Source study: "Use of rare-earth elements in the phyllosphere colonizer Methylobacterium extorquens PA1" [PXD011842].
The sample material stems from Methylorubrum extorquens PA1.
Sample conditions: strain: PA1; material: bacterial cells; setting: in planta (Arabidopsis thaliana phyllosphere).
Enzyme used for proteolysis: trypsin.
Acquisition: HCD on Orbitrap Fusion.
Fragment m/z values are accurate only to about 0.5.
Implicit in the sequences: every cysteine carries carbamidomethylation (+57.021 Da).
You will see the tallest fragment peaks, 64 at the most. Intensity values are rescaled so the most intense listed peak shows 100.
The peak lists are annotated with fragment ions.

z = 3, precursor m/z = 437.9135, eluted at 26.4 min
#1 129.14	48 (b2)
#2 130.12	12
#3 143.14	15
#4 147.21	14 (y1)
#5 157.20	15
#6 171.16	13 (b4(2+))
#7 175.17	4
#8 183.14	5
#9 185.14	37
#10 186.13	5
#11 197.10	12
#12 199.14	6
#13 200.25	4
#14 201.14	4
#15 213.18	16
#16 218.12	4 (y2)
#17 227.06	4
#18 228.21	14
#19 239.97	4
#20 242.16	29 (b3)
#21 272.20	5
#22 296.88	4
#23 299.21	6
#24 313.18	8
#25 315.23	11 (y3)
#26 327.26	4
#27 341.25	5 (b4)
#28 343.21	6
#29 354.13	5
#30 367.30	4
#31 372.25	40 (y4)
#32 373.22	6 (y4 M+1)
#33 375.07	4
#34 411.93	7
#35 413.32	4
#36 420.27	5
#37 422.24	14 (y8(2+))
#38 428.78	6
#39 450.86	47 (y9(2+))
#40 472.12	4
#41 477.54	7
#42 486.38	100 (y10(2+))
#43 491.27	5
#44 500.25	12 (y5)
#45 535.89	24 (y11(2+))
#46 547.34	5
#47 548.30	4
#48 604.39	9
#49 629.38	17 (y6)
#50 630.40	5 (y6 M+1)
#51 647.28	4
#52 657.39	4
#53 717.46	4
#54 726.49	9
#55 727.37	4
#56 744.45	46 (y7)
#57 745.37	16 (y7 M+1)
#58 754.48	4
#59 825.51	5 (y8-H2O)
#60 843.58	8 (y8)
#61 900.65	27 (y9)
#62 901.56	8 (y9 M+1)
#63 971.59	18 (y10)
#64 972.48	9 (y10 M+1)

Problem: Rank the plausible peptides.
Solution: GALVAGVDEKGPAK
Confidence in the match: secure
Next best: none close